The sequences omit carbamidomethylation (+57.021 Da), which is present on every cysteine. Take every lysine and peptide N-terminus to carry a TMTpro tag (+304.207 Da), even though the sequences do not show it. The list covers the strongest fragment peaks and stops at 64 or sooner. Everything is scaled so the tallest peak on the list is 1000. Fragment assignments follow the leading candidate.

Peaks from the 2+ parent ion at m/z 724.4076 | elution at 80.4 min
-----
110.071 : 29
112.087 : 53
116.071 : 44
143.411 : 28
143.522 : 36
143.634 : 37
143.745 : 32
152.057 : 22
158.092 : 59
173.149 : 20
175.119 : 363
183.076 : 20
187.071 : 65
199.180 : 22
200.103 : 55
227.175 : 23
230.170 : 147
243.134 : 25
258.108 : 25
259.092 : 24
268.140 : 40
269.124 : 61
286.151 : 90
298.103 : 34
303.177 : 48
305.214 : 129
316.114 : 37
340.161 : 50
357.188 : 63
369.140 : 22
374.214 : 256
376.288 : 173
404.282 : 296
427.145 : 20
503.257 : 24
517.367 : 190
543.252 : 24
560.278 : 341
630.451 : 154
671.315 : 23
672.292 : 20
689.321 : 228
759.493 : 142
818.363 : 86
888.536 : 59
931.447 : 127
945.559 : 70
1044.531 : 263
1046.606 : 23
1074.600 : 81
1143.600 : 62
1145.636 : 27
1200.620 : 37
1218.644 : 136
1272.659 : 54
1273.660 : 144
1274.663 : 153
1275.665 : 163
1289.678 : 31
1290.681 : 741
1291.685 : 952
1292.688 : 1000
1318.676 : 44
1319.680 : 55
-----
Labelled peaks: 175.12 = y_1 +R, 303.18 = y_2 +Q, 374.21 = y_3 +A, 503.26 = y_4 +E, 560.28 = y_5 +G, 689.32 = y_6 +E, 818.36 = y_7 +E, 931.45 = y_8 +L, 1044.53 = y_9 +L, 404.28 = b_1 +V, 517.37 = b_2 +L, 630.45 = b_3 +L, 759.49 = b_4 +E, 888.54 = b_5 +E, 945.56 = b_6 +G, 1074.60 = b_7 +E, 1145.64 = b_8 +A, 158.09 = y_1-NH3, 286.15 = y_2-NH3, 357.19 = y_3-NH3, 543.25 = y_5-NH3, 671.32 = y_6-H2O, 672.29 = y_6-NH3, 376.29 = a_1, 1046.61 = a_7, 187.07 = internal EG, 199.18 = internal LL-CO, 200.10 = internal AQ, 227.18 = internal LL, 243.13 = internal LE, 258.11 = internal GEA, 259.09 = internal EE, 298.10 = internal EEG-H2O, 316.11 = internal EEG, 112.09 = imm(R-NH3), 305.21 = tag ion
First choice: VLLEEGEAQR (0.99)
Mods: only the fixed ones; Bond coverage: 9 of 9; From protein: Ubiquitin-like protein 4A (UBL4A, P11441); Residues: 77-86; Taxon: Homo sapiens; Precursor neutral mass: 1446.801 Da; Order not fixed by the main ion series: none

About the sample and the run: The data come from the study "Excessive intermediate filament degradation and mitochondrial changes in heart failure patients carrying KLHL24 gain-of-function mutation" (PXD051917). Sample source (organism): Homo sapiens. The proteins had been digested by trypsin. The measurements used Orbitrap Exploris 480 as the mass spectrometer and HCD for fragmentation.